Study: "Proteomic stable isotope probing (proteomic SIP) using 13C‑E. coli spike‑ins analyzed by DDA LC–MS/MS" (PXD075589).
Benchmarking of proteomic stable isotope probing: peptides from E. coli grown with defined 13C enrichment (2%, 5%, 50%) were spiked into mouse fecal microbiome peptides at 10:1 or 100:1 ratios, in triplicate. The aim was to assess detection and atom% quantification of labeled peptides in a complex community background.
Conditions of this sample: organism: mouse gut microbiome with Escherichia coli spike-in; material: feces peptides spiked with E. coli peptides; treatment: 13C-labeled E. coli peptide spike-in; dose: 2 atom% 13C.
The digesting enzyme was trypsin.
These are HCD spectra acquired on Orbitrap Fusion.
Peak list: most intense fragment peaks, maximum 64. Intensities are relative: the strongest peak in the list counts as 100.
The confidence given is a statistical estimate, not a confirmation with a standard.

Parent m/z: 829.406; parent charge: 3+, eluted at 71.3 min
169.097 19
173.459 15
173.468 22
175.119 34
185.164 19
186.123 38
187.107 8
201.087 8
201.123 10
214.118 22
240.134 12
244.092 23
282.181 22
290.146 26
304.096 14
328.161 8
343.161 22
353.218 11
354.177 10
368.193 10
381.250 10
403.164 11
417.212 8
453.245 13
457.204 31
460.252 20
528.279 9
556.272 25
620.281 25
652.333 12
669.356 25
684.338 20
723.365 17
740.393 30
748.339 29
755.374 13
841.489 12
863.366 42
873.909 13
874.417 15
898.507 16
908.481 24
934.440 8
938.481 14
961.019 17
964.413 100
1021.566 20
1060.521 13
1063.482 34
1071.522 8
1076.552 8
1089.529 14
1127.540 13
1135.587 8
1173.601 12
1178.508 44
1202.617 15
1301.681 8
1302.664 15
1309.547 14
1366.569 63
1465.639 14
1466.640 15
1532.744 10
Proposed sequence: NVNEVIAPALVGMDVTDQC[+57.0215]GIDR
Match probability: 99%
Identified fragments:
169.097 19 internal AP
173.459 15 ?
173.468 22 ?
175.119 34 y1
185.164 19 ?
186.123 38 a2
187.107 8 ?
201.087 8 ?
201.123 10 internal VT
214.118 22 b2
240.134 12 internal APA
244.092 23 internal NE
282.181 22 internal IAP
290.146 26 y2
304.096 14 internal GMD
328.161 8 b3
343.161 22 internal VNE
353.218 11 internal IAPA
354.177 10 ?
368.193 10 ?
381.250 10 internal VIAP
403.164 11 internal VGMD
417.212 8 ?
453.245 13 ?
457.204 31 b4
460.252 20 y4
528.279 9 a5
556.272 25 b5
620.281 25 y5
652.333 12 b6-NH3
669.356 25 b6
684.338 20 ?
723.365 17 b7-NH3
740.393 30 b7
748.339 29 y6
755.374 13 ?
841.489 12 ?
863.366 42 y7
873.909 13 y16++
874.417 15 y16++ isotope
898.507 16 ?
908.481 24 b9
934.440 8 ?
938.481 14 ?
961.019 17 ?
964.413 100 y8
1021.566 20 b10
1060.521 13 ?
1063.482 34 y9
1071.522 8 y20-NH3++
1076.552 8 ?
1089.529 14 ?
1127.540 13 ?
1135.587 8 ?
1173.601 12 ?
1178.508 44 y10
1202.617 15 ?
1301.681 8 ?
1302.664 15 ?
1309.547 14 y11
1366.569 63 y12
1465.639 14 y13
1466.640 15 y13 isotope
1532.744 10 ?